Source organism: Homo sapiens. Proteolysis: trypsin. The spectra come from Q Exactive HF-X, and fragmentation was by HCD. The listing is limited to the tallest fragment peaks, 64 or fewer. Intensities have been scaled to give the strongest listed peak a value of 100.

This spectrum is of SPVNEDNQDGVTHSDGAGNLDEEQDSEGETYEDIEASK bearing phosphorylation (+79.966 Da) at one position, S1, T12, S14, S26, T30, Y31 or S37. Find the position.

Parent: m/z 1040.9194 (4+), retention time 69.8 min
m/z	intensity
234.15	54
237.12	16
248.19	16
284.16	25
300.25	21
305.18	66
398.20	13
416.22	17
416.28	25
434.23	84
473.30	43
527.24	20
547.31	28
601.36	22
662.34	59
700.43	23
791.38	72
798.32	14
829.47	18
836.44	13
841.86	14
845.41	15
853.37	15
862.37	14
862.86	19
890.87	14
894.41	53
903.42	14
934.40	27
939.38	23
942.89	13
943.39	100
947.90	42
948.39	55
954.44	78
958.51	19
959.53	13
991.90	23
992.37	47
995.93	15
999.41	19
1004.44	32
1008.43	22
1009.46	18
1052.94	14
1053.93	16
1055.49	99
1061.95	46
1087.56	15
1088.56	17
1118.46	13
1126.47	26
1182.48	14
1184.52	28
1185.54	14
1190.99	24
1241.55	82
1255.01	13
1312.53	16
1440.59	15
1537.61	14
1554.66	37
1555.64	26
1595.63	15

With the modification on S26 there is a fit to y9 at 1055.49, y10 at 1184.52 and y11 at 1241.55; with it on T30 there is not. There is a fit between y8 at 954.44, y9 at 1055.49 and y11 at 1241.55 and S26, and none between y8 at 954.44, y9 at 1055.49 and y11 at 1241.55 and Y31. y4 at 434.23, y9 at 1055.49 and y11 at 1241.55: consistent with S26, not with S37. S26 carries the modification: SPVNEDNQDGVTHSDGAGNLDEEQDS(+79.97)EGETYEDIEASK.

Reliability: very high
Fragment assignments: y9 (1055.49), y4 (434.23), y11 (1241.55), y8 (954.44), y7 (791.38), y3 (305.18), y6 (662.34), y2 (234.15), b21(2+) (1061.95), b19(2+) (947.90), y14-H3PO4 (1554.66), b20(2+) (1004.44), y10 (1184.52), y5 (547.31), b22(2+) (1126.47), b3 (284.16), b23(2+) (1190.99), b19-NH3(2+) (939.38), b5 (527.24), b17(2+)+i (862.86), b9 (999.41), y4-H2O (416.22), b25(2+) (1312.53), b17-H2O(2+) (853.37), b20-NH3(2+) (995.93), b15 (1595.63), b15(2+) (798.32), b18(2+) (890.87), y13 (1537.61), y15-H3PO4(2+) (841.86), b23-NH3(2+) (1182.48), b17(2+) (862.37), b21-H2O(2+) (1052.94), b24(2+) (1255.01), b4 (398.20)